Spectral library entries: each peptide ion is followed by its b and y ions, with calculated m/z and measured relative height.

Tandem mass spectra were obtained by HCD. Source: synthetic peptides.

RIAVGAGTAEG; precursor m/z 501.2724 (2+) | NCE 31
205.082 | 170 "y2+"
270.192 | 30 "b2+"
276.119 | 80 "y3+"
284.682 | 80 "b6++"
313.193 | 80 "b7++"
363.716 | 190 "b8++"
377.167 | 30 "y4+"
399.235 | 40 "b9++"
440.298 | 200 "b4+"
463.756 | 30 "b10++"
497.319 | 130 "b5+"
568.357 | 270 "b6+"
625.378 | 320 "b7+"
726.426 | 590 "b8+"
797.463 | 1000 "b9+"

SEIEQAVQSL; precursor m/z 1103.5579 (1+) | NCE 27
132.102 | 10 "y1+"
217.082 | 60 "b2+"
330.166 | 140 "b3+"
347.193 | 80 "y3+"
446.261 | 30 "y4+"
459.209 | 140 "b4+"
517.298 | 50 "y5+"
587.267 | 210 "b5+"
645.357 | 90 "y6+"
658.304 | 1000 "b6+"
757.373 | 750 "b7+"
774.399 | 70 "y7+"
885.431 | 210 "b8+"
972.463 | 260 "b9+"

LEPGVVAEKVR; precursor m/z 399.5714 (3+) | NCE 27
175.119 | 30 "y1+"
243.134 | 230 "b2+"
274.187 | 30 "y2+"
301.685 | 20 "y5++"
351.219 | 50 "y6++"
400.753 | 40 "y7++"
402.282 | 50 "y3+"
429.264 | 150 "y8++"
477.790 | 1000 "y9++"
531.325 | 80 "y4+"
602.362 | 270 "y5+"
701.430 | 280 "y6+"
800.499 | 60 "y7+"
857.520 | 160 "y8+"

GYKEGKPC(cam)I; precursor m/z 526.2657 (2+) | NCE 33
132.102 | 10 "y1+"
221.092 | 50 "b2+"
292.133 | 180 "y2+"
349.187 | 30 "b3+"
389.185 | 1000 "y3+"
416.223 | 370 "y7++"
460.718 | 40 "b8++"
478.230 | 150 "b4+"
497.755 | 60 "y8++"
517.280 | 150 "y4+"
535.251 | 40 "b5+"
574.302 | 320 "y5+"
663.346 | 40 "b6+"
703.344 | 480 "y6+"
831.439 | 340 "y7+"
920.429 | 20 "b8+"

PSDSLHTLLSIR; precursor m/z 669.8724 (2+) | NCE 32
175.119 | 250 "y1+"
185.092 | 110 "b2+"
288.203 | 90 "y2+"
300.119 | 180 "b3+"
375.235 | 200 "y3+"
387.151 | 250 "b4+"
420.259 | 210 "y7++"
476.801 | 30 "y8++"
488.319 | 180 "y4+"
500.235 | 100 "b5+"
520.317 | 110 "y9++"
577.830 | 140 "y10++"
601.403 | 230 "y5+"
621.346 | 400 "y11++"
637.294 | 170 "b6+"
702.451 | 730 "y6+"
839.510 | 1000 "y7+"
851.426 | 80 "b8+"
952.594 | 230 "y8+"
964.510 | 70 "b9+"
1039.626 | 170 "y9+"
1051.542 | 30 "b10+"
1154.653 | 150 "y10+"
1241.685 | 130 "y11+"

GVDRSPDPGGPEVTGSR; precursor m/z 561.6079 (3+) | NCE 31
157.097 | 40 "b2+"
175.119 | 20 "y1+"
306.659 | 20 "b6++"
319.172 | 140 "y3+"
373.196 | 640 "y7++"
401.706 | 70 "y8++"
412.698 | 40 "b8++"
420.220 | 440 "y4+"
428.225 | 40 "b4+"
441.209 | 120 "b9++"
469.720 | 230 "b10++"
478.743 | 600 "y10++"
515.257 | 50 "b5+"
518.246 | 50 "b11++"
519.289 | 390 "y5+"
582.768 | 80 "b12++"
632.302 | 20 "b13++"
648.331 | 250 "y6+"
706.350 | 20 "y14++"
727.337 | 1000 "b7+"
745.384 | 430 "y7+"
763.863 | 160 "y15++"
802.405 | 210 "y8+"
824.390 | 20 "b8+"
859.427 | 300 "y9+"
881.411 | 250 "b9+"
938.433 | 490 "b10+"
956.480 | 130 "y10+"
1164.528 | 40 "b12+"

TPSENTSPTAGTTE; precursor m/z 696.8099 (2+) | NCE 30
148.060 | 300 "y1+"
199.108 | 160 "b2+"
249.108 | 1000 "y2+"
286.140 | 60 "b3+"
350.156 | 110 "y3+"
415.182 | 100 "b4+"
478.214 | 80 "y5+"
529.225 | 110 "b5+"
630.273 | 110 "b6+"
676.315 | 220 "y7+"
717.305 | 300 "b7+"
915.405 | 160 "b9+"
986.443 | 150 "b10+"
1043.464 | 120 "b11+"
1144.512 | 70 "b12+"

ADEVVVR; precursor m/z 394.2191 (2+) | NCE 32
175.119 | 460 "y1+"
187.071 | 510 "b2+"
274.187 | 300 "y2+"
316.114 | 190 "b3+"
373.256 | 1000 "y3+"
415.182 | 20 "b4+"
472.324 | 840 "y4+"
601.367 | 900 "y5+"
716.394 | 460 "y6+"

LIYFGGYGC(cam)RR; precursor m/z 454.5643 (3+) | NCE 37
175.119 | 300 "y1+"
227.175 | 160 "b2+"
274.640 | 30 "y4++"
331.220 | 20 "y2+"
356.171 | 30 "y5++"
384.682 | 60 "y6++"
413.193 | 330 "y7++"
486.727 | 630 "y8++"
548.272 | 30 "y4+"
568.259 | 1000 "y9++"
624.801 | 130 "y10++"
768.357 | 10 "y6+"
825.378 | 60 "y7+"
972.447 | 20 "y8+"

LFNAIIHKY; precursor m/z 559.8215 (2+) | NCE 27
182.081 | 60 "y1+"
261.160 | 340 "b2+"
310.176 | 250 "y2+"
375.203 | 140 "b3+"
429.745 | 150 "y7++"
446.240 | 180 "b4+"
447.235 | 320 "y3+"
469.285 | 40 "b8++"
503.279 | 280 "y8++"
559.324 | 140 "b5+"
560.319 | 930 "y4+"
672.408 | 20 "b6+"
673.403 | 220 "y5+"
744.440 | 270 "y6+"
809.467 | 70 "b7+"
858.483 | 1000 "y7+"
1005.552 | 220 "y8+"

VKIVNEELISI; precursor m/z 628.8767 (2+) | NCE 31
132.102 | 230 "y1+"
219.134 | 1000 "y2+"
228.171 | 60 "b2+"
332.218 | 30 "y3+"
341.255 | 80 "b3+"
406.729 | 50 "b7++"
440.323 | 40 "b4+"
463.271 | 30 "b8++"
554.366 | 10 "b5+"
563.329 | 40 "b10++"
683.409 | 40 "b6+"
812.451 | 200 "b7+"
925.535 | 550 "b8+"
1038.619 | 300 "b9+"
1125.651 | 50 "b10+"

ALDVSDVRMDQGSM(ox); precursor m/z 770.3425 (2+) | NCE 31
166.053 | 444 "y1+"
185.128 | 367 "b2+"
253.085 | 222 "y2+"
300.155 | 1000 "b3+"
310.107 | 156 "y3+"
399.224 | 89 "b4+"
438.165 | 67 "y4+"
486.256 | 44 "b5+"
601.283 | 33 "b6+"
840.334 | 200 "y7+"
856.452 | 111 "b8+"
939.402 | 256 "y8+"
1054.429 | 200 "y9+"
1102.520 | 167 "b10+"
1141.461 | 700 "y10+"
1230.578 | 167 "b11+"
1240.530 | 178 "y11+"
1287.600 | 133 "b12+"
1355.557 | 278 "y12+"
1374.632 | 100 "b13+"